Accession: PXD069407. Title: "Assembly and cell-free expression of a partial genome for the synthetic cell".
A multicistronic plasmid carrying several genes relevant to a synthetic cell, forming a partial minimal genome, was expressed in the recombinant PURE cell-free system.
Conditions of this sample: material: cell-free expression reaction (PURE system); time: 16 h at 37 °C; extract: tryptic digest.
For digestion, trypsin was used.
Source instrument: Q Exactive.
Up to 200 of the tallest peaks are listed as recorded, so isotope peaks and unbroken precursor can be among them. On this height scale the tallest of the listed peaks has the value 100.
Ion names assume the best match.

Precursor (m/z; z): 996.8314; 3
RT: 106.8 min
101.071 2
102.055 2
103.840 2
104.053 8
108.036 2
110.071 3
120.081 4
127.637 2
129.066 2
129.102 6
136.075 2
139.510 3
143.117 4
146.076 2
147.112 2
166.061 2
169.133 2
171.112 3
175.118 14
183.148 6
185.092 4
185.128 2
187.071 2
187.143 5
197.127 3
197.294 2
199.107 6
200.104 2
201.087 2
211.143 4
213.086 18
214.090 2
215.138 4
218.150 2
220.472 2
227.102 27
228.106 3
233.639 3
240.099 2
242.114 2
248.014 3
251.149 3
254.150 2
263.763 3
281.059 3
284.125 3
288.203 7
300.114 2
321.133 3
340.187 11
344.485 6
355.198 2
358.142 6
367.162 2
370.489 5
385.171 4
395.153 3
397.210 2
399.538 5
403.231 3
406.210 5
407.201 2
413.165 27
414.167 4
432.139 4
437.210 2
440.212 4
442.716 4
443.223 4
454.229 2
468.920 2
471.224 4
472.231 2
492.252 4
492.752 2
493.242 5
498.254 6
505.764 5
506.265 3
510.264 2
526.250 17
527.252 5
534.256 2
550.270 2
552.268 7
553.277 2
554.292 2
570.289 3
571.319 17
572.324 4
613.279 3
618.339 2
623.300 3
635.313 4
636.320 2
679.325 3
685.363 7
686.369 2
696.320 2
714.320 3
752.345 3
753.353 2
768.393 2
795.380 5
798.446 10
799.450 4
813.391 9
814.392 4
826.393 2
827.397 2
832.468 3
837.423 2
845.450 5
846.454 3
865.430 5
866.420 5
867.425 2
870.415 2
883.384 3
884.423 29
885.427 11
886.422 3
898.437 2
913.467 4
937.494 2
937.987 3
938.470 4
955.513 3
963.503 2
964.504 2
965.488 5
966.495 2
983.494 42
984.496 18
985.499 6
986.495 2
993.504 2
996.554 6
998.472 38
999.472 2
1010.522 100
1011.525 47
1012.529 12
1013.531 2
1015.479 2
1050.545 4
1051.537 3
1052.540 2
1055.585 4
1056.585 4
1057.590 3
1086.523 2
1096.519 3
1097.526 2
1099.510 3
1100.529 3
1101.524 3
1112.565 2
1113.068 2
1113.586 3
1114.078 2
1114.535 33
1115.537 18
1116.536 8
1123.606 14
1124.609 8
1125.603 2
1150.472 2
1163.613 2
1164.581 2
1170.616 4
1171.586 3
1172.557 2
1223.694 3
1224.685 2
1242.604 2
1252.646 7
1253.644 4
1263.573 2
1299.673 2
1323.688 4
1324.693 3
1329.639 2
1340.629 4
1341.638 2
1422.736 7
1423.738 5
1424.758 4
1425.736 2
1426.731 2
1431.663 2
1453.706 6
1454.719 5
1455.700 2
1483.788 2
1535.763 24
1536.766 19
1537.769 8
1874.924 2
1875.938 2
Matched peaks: imm. E at 102.055 | imm. M at 104.053 | imm. H at 110.071 | int. VA-CO at 143.117 | int. VA at 171.112 | y(1) at 175.118 | int. LP-CO at 183.148 | int. PD-CO at 185.092 | int. DA at 187.071 | int. PE-CO at 199.107 | int. AE at 201.087 | int. LP at 211.143 | int. PD at 213.086 | int. PD M+1 at 214.090 | int. PE at 227.102 | int. PE M+1 at 228.106 | b(2) at 251.149 | int. PDA at 284.125 | y(2) at 288.203 | int. PEL at 340.187 | int. MPE at 358.142 | y(3) at 403.231 | b(8)(2+) at 407.201 | int. PDAE at 413.165 | int. PDAE M+1 at 414.167 | int. PDIN at 440.212 | b(9)(2+) at 442.716 | int. MPEL at 471.224 | int. MPEL M+1 at 472.231 | b(10)(2+) at 492.252 | b(10)(2+) M+1 at 492.752 | y(9)(2+) at 505.764 | y(9)(2+) M+1 at 506.265 | b(5) at 510.264 | int. PDAEL at 526.250 | int. PDAEL M+1 at 527.252 | int. PELPD at 552.268 | y(5)-NH3 at 554.292 | y(5) at 571.319 | y(5) M+1 at 572.324 | b(6) at 613.279 | int. PELPDA at 623.300 | y(6) at 685.363 | y(6) M+1 at 686.369 | b(7)-H2O at 696.320 | b(7) at 714.320 | y(14)(2+) at 768.393 | b(8)-H2O at 795.380 | y(7) at 798.446 | y(7) M+1 at 799.450 | b(8) at 813.391 | b(8) M+1 at 814.392 | b(9)-H2O at 866.420 | b(9)-H2O M+1 at 867.425 | b(9) at 884.423 | b(9) M+1 at 885.427 | y(8) at 913.467 | b(10)-H2O at 965.488 | b(10)-H2O M+1 at 966.495 | b(10) at 983.494 | b(10) M+1 at 984.496 | b(10) M+2 at 985.499 | b(10) M+3 at 986.495 | y(9)-NH3 at 993.504 | y(9) at 1010.522 | y(9) M+1 at 1011.525 | y(9) M+2 at 1012.529 | y(9) M+3 at 1013.531 | b(11)-H2O at 1096.519 | b(11)-H2O M+1 at 1097.526 | b(11) at 1114.535 | b(11) M+1 at 1115.537 | b(11) M+2 at 1116.536 | y(10) at 1123.606 | y(10) M+1 at 1124.609 | y(10) M+2 at 1125.603 | y(11) at 1252.646 | y(11) M+1 at 1253.644 | y(12) at 1323.688 | y(12) M+1 at 1324.693 | b(13) at 1340.629 | b(13) M+1 at 1341.638 | b(14) at 1453.706 | b(14) M+1 at 1454.719 | y(14) at 1535.763 | y(14) M+1 at 1536.766 | y(14) M+2 at 1537.769 | y(17) at 1874.924 | y(17) M+1 at 1875.938
Sequence: IHTSACTVAVMPELPDAELPDINPADLR
Posterior probability: 99%
Modifications: none
Chemical formula: C129H210N34O43S2
Calculated monoisotopic mass: 2987.4732 Da
Intensity explained: 69%
Bond coverage: 21 of 27
From protein: Peptide chain release factor 1 (prfA, P0A7I2)
Measured neutral mass: 2987.472 Da
Order taken from the database: I1-H2, T3-A5, P12-E13, P15-D16, P24-A25